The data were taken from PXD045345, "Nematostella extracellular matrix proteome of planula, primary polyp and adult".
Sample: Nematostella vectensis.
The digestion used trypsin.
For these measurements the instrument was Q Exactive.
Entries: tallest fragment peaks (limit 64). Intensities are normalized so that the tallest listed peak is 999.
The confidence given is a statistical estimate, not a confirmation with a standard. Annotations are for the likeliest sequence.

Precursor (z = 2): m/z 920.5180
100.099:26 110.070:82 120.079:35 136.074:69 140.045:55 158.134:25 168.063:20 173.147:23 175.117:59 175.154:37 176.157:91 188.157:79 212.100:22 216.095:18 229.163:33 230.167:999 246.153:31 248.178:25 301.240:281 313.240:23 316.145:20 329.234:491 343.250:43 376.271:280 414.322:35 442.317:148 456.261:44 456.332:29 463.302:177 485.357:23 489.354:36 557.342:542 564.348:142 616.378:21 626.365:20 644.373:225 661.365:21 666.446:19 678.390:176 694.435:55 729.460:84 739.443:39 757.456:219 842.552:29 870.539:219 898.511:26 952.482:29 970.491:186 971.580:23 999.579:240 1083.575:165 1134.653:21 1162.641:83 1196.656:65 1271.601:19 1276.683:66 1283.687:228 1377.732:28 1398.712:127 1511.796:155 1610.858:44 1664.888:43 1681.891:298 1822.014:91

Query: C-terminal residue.
K, lysine.

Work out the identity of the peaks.
376.271 y1; 463.302 y2; 564.348 y3; 678.390 y4; 970.491 y6; 1083.575 y7; 1196.656 y8; 1283.687 y9; 1398.712 y10; 1511.796 y11; 329.234 b1; 442.317 b2; 557.342 b3; 644.373 b4; 757.456 b5; 870.539 b6; 999.579 b7; 1162.641 b8; 1276.683 b9; 1377.732 b10; 661.365 y4-NH3; 952.482 y6-H2O; 626.365 b4-H2O; 739.443 b5-H2O; 301.240 a1; 414.322 a2; 616.378 a4; 729.460 a5; 971.580 a7; 1134.653 a8; 216.095 NT internal; 316.145 IDS internal; 136.074 Y immonium; 230.167 cleaved tag

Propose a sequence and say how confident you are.
[TMT6plex]-VIDSLLEYNTSK[TMT6plex]
Estimated confidence: confident, 99%
Other candidates: n/a

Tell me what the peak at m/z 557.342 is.
m/z 557.342 = b3; the first 3 residues (VID), charge 1+.

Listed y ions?
y1, y2, y3, y4, y6, y7, y8, y9, y10 and y11.